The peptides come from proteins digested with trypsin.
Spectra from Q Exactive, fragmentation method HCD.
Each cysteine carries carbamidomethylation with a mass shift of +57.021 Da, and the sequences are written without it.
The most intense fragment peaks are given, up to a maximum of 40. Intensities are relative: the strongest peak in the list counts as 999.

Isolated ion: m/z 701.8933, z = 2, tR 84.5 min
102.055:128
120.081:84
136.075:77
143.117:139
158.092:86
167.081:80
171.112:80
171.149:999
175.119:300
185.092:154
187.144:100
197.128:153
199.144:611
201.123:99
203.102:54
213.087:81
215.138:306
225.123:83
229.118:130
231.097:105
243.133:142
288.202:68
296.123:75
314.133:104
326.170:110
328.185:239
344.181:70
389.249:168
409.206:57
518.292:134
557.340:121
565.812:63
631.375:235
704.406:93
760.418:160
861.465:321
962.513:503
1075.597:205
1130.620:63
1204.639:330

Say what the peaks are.
175.119 (y1); 288.202 (y2); 389.249 (y3); 518.292 (y4); 631.375 (y5); 760.418 (y6); 861.465 (y7); 962.513 (y8); 1075.597 (y9); 1204.639 (y10); 199.144 (b2); 328.185 (b3); 158.092 (y1-NH3); 171.149 (a2); 185.092 (TT-H2O internal); 187.144 (LT-CO internal); 197.128 (LT-H2O internal); 201.123 (VE-CO internal); 203.102 (TT internal); 213.087 (TE-H2O internal); 215.138 (LT internal); 225.123 (EL-H2O internal); 229.118 (VE internal); 231.097 (TE internal); 243.133 (EL internal); 326.170 (ELT-H2O internal); 344.181 (ELT internal); 102.055 (Imm-E)

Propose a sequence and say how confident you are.
VVELTTELETLR
Chance of being right: 99%
Also possible: -

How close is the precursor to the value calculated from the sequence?
By calculation the m/z is 701.8930, which means an error of +0.4 ppm.